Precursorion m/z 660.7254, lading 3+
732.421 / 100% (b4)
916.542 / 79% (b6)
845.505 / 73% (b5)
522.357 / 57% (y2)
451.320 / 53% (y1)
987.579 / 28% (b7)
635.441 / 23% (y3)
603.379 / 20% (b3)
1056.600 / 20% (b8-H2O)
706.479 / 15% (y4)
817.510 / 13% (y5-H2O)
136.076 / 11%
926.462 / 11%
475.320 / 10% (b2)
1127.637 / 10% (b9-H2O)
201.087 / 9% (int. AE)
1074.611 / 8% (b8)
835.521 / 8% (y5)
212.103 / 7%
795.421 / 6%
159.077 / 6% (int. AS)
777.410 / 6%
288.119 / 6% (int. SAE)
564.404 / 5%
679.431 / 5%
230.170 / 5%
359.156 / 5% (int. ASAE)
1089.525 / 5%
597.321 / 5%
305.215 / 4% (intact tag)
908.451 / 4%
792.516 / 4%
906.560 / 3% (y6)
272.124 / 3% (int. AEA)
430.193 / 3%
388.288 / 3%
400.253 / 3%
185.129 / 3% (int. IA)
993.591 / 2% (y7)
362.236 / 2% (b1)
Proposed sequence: (+304.21)-GIQEIAASAEALAK(+304.21)
Reliability: confident, 99%
Molecular formula: C75[13C]14H152N18[15N]4O27; Monoisotopic mass: 1979.1548 Da; Precursor error: -0.2 ppm; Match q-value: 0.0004; Order taken from the database: none

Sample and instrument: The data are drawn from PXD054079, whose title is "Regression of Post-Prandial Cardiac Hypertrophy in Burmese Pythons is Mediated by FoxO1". Derived from Python bivittatus. Protein digestion was performed with trypsin. The peptides were measured on Q Exactive HF-X. Note that fragments of known charge are reported as if singly charged.